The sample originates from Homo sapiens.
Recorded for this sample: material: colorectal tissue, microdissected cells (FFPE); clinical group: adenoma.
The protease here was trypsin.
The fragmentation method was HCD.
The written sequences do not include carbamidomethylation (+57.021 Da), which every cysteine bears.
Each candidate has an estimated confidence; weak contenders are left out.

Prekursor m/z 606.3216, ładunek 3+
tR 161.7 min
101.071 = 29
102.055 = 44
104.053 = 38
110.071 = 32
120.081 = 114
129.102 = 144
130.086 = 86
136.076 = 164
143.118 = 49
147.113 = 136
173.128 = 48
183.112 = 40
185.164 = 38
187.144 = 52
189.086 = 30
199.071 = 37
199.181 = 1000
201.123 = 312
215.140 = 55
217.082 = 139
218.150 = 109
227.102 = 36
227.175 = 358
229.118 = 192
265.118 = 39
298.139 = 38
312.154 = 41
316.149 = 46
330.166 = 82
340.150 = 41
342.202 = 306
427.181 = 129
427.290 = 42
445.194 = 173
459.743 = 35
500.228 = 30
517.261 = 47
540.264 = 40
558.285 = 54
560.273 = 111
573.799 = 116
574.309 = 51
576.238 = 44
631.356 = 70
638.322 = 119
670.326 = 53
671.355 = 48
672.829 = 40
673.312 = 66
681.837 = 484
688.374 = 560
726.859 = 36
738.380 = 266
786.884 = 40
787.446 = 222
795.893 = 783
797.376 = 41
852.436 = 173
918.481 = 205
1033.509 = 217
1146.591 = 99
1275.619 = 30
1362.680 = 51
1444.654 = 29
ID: LLDISELDMVGAGREAK
Assignment confidence: 99%
Close rivals: none
Formula: C77H133N21O27S | Explained intensity: 82% | Cleavages seen: 13 of 16 | From protein: Negative elongation factor A (NELFA, Q9H3P2) | Protein positions: 256-272 | Taxon: Homo sapiens
Annotated peaks:
101.071 = 29 none
102.055 = 44 Imm-E
104.053 = 38 Imm-M
110.071 = 32 none
120.081 = 114 none
129.102 = 144 y1-H2O+
130.086 = 86 y1-NH3+
136.076 = 164 none
143.118 = 49 none
147.113 = 136 y1+
173.128 = 48 none
183.112 = 40 none
185.164 = 38 none
187.144 = 52 none
189.086 = 30 SE-CO internal
199.071 = 37 SE-H2O internal
199.181 = 1000 a2+
201.123 = 312 y2-NH3+
215.140 = 55 none
217.082 = 139 SE internal
218.150 = 109 y2+
227.102 = 36 none
227.175 = 358 b2+
229.118 = 192 LD internal
265.118 = 39 none
298.139 = 38 DIS-H2O internal
312.154 = 41 none
316.149 = 46 DIS internal
330.166 = 82 y3-NH3+
340.150 = 41 none
342.202 = 306 b3+
427.181 = 129 none
427.290 = 42 none
445.194 = 173 DISE internal
459.743 = 35 y9++
500.228 = 30 none
517.261 = 47 y10++
540.264 = 40 none
558.285 = 54 none
560.273 = 111 none
573.799 = 116 y11++
574.309 = 51 none
576.238 = 44 none
631.356 = 70 y6+
638.322 = 119 y12++
670.326 = 53 none
671.355 = 48 b6+
672.829 = 40 y13-H2O++
673.312 = 66 none
681.837 = 484 y13++
688.374 = 560 y7+
726.859 = 36 none
738.380 = 266 y14++
786.884 = 40 y15-H2O++
787.446 = 222 y8+
795.893 = 783 y15++
797.376 = 41 none
852.436 = 173 y16++
918.481 = 205 y9+
1033.509 = 217 y10+
1146.591 = 99 y11+
1275.619 = 30 none
1362.680 = 51 y13+
1444.654 = 29 none